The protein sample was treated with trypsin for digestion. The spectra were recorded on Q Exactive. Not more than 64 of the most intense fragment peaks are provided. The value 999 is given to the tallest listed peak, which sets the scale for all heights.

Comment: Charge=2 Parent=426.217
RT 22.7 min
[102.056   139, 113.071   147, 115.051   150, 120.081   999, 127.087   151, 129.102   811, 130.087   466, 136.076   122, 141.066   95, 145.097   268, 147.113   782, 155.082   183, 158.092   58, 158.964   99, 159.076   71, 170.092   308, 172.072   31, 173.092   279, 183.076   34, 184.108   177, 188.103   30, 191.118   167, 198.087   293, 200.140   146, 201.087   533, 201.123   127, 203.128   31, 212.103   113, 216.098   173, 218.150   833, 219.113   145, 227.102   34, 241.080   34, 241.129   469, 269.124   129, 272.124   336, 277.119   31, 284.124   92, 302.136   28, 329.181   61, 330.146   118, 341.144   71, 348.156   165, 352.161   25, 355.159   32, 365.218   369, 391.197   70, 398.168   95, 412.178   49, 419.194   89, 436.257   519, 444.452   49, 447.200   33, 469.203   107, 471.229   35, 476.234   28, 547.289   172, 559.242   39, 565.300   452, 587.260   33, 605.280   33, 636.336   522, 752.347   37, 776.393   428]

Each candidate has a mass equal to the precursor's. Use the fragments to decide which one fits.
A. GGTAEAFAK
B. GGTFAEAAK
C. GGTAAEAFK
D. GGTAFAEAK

A (GGTAEAFAK). A count of matched b and y ions gives 8 for A, 5 for B, 6 for C and 6 for D.

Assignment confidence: 99%
Peak identities: 102.06: E immonium, 115.05: b2, 120.08: F immonium, 129.10: y1-H2O, 130.09: y1-NH3, 141.07: int(GT-H2O), 145.10: int(TA-CO), 147.11: y1, 155.08: int(TA-H2O), 159.08: int(GT), 173.09: int(TA), 183.08: int(AE-H2O), 188.10: a3, 191.12: int(AF-CO), 198.09: b3-H2O, 200.14: y2-H2O, 201.09: int(AE), 201.12: y2-NH3, 216.10: b3, 218.15: y2, 219.11: int(AF), 269.12: b4-H2O, 272.12: int(AEA), 284.12: int(TAE-H2O), 302.14: int(TAE), 330.15: int(EAF-H2O), 348.16: int(EAF), 365.22: y3, 398.17: b5-H2O, 419.19: int(AEAF), 436.26: y4, 469.20: b6-H2O, 547.29: y5-H2O, 565.30: y5, 636.34: y6, 776.39: y8-H2O